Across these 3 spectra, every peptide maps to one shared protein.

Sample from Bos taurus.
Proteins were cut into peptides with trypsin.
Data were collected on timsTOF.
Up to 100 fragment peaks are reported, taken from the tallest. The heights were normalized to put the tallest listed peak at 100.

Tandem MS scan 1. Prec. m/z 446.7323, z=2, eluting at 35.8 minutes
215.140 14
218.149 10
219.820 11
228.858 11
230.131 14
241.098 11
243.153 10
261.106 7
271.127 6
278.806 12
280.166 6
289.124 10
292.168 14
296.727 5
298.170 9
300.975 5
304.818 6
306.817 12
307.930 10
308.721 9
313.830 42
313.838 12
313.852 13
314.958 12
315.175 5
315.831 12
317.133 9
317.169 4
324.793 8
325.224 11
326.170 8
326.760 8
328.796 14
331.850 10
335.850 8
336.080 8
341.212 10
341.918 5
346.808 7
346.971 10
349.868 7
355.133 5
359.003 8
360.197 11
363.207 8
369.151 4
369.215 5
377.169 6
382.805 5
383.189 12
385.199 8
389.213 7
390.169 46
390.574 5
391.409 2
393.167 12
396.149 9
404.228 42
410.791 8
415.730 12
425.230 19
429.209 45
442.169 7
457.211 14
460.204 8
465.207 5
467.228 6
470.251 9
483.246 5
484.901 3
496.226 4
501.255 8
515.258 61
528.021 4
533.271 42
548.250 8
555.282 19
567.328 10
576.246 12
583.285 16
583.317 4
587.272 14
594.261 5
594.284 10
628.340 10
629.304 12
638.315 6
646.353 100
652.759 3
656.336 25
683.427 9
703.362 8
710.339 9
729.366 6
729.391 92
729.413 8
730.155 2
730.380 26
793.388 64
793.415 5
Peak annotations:
218.149  y2 +AK
404.228  y3 +W
533.271  y4 +E
646.353  y5 +L
793.388  y6 +M(+15.99)
360.197  b3 +VM(+15.99)L
515.258  y4-H2O
628.340  y5-H2O
729.391  y6-CH4SO
390.169  internal-M(+15.99)LE
429.209  internal-LEW
576.246  internal-M(+15.99)LEW
Ranking: {"VM(+15.99)LEWAK": "99%"}

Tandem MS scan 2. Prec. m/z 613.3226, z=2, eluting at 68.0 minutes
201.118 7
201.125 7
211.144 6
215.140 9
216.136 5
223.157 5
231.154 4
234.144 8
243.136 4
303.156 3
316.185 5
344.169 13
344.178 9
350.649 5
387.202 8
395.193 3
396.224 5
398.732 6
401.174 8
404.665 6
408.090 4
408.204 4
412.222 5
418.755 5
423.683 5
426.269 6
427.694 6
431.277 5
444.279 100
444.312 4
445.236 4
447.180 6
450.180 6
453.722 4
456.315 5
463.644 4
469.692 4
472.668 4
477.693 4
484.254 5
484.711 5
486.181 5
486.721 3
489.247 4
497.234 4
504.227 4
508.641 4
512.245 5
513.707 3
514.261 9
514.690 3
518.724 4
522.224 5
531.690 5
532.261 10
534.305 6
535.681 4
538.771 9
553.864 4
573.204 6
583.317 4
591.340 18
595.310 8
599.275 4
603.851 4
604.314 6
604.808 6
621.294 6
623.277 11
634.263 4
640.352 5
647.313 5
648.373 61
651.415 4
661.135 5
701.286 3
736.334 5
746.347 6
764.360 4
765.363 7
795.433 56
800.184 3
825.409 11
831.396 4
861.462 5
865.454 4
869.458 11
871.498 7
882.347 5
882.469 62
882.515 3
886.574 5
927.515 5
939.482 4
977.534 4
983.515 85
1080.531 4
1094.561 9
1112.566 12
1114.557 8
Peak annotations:
234.144  y2 +SK
444.279  y4 +PL
591.340  y5 +F
648.373  y6 +G
795.433  y7 +F
882.469  y8 +S
983.515  y9 +T
1112.566  y10 +E
243.136  b2 +LE
344.178  b3 +T
216.136  y2-H2O
426.269  y4-H2O
865.454  y8-NH3
1094.561  y10-H2O
764.360  b7-H2O
215.140  a2
316.185  a3
604.314  prec-H2O^2+
604.808  prec-NH3^2+
211.144  internal-PL
Ranking: {"LETSFGFPLSK": "99%"}

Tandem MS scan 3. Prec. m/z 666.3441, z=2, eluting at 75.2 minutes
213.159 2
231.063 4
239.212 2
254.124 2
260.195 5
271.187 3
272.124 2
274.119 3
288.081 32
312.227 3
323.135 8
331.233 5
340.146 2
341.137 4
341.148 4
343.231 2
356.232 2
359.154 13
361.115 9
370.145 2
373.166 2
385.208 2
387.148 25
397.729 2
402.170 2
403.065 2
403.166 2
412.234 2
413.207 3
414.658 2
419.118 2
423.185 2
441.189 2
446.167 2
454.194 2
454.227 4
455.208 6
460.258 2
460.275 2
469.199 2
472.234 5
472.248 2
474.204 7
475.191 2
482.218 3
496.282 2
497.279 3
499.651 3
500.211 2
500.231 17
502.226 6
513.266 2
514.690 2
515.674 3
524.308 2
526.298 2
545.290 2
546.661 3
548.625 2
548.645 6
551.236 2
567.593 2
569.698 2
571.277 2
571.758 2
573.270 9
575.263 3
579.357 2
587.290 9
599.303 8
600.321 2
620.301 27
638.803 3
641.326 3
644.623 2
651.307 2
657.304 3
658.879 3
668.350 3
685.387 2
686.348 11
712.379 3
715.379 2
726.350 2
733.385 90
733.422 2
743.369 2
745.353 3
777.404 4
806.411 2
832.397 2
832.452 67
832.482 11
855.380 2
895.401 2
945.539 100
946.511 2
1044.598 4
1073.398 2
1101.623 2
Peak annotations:
260.195  y2 +LK
331.233  y3 +A
460.275  y4 +E
620.301  y5 +C(+57.02)
733.385  y6 +L
832.452  y7 +V
945.539  y8 +L
1044.598  y9 +V
1101.623  y10 +G
231.063  b2 +DD
288.081  b3 +G
387.148  b4 +V
500.231  b5 +L
599.303  b6 +V
712.379  b7 +L
715.379  y6-H2O
600.321  y11-NH3^2+
482.218  b5-H2O
359.154  a4
472.234  a5
213.159  internal-VL
272.124  internal-DGV
274.119  internal-LC(+57.02)
312.227  internal-VLV
361.115  internal-C(+57.02)EA
385.208  internal-DGVL
502.226  internal-VLC(+57.02)E
Ranking: {"DDGVLVLC(+57.02)EALK": "99%"}

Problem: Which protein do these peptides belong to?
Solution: NACHT, LRR and PYD domains-containing protein 9 (NLRP9, Q288C4).

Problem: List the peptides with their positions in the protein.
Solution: VMLEWAK (169-175), LETSFGFPLSK (511-521), DDGVLVLCEALK (761-772).

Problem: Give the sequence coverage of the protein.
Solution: That is 30 of 996 residues, so 3%.